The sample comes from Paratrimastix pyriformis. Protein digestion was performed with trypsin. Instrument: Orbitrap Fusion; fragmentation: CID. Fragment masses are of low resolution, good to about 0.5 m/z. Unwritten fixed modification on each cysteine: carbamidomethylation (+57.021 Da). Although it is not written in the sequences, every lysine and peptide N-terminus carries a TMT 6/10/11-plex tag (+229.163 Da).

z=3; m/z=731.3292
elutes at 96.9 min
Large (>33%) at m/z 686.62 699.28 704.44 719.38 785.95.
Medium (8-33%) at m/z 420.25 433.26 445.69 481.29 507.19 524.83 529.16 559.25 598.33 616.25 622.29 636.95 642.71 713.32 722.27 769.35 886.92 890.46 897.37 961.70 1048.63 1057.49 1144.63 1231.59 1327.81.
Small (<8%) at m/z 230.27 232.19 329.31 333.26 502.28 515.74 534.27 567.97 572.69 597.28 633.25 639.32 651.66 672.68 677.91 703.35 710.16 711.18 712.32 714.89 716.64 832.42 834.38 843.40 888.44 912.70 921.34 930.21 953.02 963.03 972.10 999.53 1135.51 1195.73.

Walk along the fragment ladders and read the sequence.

At charge 3+, a precursor m/z of 731.3292 gives a neutral mass of 2190.966 Da.

y series, C-terminal residue first, counted from water plus a proton (19.018):
y2 232.19: +213.17 = maybe G + R, or N + V; order not shown
y3 333.26: +101.07 = T
y4 420.25: +86.99 = S
y5 507.19: +86.94 = S
y6 622.29: +115.10 = D
y7 769.35: +147.06 = F
y8 897.37: +128.02 = Q
y9 1057.49: +160.12 = C(+57.02)
y10 1144.63: +87.14 = S
y11 1231.59: +86.96 = S
Between the last y ion and the whole peptide (MH+): 960.38 = unidentified residues

b series read N-terminus first; origin at a proton (1.007):
b? 502.28: +501.27 = unidentified residues
b? 633.25: +130.97 = M
b? 704.44: +71.19 = A
b? 890.46: +186.02 = W
b? 1048.63: +158.17 = maybe A + S, or G + T; order not shown
b? 1135.51: +86.88 = S

Joining the ladders at b 890.46 and y 1231.59: 70.93 = A

These singly charged ions give only part of the sequence: [501.27 Da]MAWASSCQFDSST[213.17 Da].

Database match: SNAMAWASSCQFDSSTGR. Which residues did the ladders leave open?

Gap 501.27 -> (tmt)-SNA (501.275)
Gap 213.17 -> GR (213.123)
The whole peptide comes to 2190.963 Da, against 2190.966 measured.

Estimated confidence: very strong
Assignments:
m/z 232.19: y2
m/z 333.26: y3
m/z 420.25: y4
m/z 481.29: b7++
m/z 502.28: b3
m/z 507.19: y5
m/z 524.83: b8++
m/z 529.16: y9++
m/z 559.25: b9-H2O++
m/z 572.69: y10++
m/z 616.25: y11++
m/z 622.29: y6
m/z 633.25: b4
m/z 639.32: b10-H2O++
m/z 642.71: y12-H2O++
m/z 703.35: b11-H2O++
m/z 704.44: b5
m/z 712.32: b11++
m/z 769.35: y7
m/z 785.95: b12++
m/z 834.38: b13-H2O++
m/z 843.40: b13++
m/z 886.92: b14++
m/z 890.46: b6
m/z 897.37: y8
m/z 972.10: b16-H2O++
m/z 1048.63: b8
m/z 1057.49: y9
m/z 1135.51: b9
m/z 1144.63: y10
m/z 1231.59: y11